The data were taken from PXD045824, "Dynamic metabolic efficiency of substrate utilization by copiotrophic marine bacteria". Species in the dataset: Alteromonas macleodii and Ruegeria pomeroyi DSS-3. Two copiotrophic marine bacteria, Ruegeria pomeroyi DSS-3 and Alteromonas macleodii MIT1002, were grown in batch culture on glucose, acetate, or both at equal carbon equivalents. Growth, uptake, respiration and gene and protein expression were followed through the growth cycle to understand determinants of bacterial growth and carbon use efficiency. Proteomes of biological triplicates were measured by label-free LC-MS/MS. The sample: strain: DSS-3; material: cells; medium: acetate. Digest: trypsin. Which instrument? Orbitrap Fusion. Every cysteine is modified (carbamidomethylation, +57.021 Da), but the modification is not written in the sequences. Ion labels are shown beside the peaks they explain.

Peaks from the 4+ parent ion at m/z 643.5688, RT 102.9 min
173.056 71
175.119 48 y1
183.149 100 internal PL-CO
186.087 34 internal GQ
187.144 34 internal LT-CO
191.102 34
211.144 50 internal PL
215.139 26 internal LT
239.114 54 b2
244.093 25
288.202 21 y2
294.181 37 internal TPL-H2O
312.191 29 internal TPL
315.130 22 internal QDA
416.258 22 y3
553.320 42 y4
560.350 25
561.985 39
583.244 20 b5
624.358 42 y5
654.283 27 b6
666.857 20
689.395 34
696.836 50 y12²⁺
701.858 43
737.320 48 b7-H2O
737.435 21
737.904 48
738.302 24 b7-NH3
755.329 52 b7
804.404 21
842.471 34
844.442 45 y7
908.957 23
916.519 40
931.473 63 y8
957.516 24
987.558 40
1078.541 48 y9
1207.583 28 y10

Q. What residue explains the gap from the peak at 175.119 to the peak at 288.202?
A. Peak-to-peak difference 113.083; matches leucine or isoleucine (L/I), residue mass 113.084.

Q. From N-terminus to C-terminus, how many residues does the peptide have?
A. 23 residues in total.

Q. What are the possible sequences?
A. THTQDATPLTLGQEFSGYAHQIR (confidence 99%)
Further peaks fit a co-eluting peptide: DGAPISGQTIAGAVEGSLKR/3 at m/z 643.01, with b2 173.056, b3 244.093, y5 560.350, y6 689.395, y9 916.519, y10 987.558